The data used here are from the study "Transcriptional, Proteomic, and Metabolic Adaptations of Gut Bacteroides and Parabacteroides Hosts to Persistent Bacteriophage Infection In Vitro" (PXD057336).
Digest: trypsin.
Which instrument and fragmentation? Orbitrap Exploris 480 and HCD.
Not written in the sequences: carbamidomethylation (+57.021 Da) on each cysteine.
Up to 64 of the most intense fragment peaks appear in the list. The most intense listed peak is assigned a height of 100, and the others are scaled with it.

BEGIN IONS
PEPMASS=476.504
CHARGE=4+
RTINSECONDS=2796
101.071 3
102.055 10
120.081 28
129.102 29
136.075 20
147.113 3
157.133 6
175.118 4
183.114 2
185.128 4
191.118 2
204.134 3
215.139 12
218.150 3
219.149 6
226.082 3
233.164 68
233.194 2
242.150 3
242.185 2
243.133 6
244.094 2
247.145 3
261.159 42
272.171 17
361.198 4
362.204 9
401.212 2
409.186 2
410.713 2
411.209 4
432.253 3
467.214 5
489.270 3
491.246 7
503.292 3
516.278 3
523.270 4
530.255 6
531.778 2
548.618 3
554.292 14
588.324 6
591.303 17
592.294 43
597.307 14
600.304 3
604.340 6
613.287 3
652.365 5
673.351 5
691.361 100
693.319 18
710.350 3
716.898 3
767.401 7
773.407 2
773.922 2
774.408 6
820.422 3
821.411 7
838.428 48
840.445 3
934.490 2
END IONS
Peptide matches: {"LENNEKLQIKYEEPR": "99%"}
Modifications: none | Chemical formula: C83H135N23O28 | Share of listed intensity explained: 25% | Backbone bonds with an ion: 14 of 14 | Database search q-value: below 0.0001 | Measured neutral mass: 1901.987 Da | Order not fixed by the main ion series: none
Peak assignments:
101.07 immonium Q
102.06 immonium E
136.08 immonium Y
175.12 y1
215.14 a2
243.13 b2
272.17 y2
401.21 y3
411.21 y6++
516.28 y12+++
523.27 y8-NH3++
530.26 y4
531.78 y8++
554.29 y13+++
588.32 y9++
597.31 y14+++
652.37 y10++
693.32 y5
710.35 b6-H2O
716.90 y11++
773.92 y12++
821.41 y6
934.49 y7
Probable second peptide in the scan: IFVTEGTGK (2+), giving y1 147.11, y2 204.13, b2 261.16, y4 362.20, y5 491.25, y6 592.29, y7 691.36, y8 838.43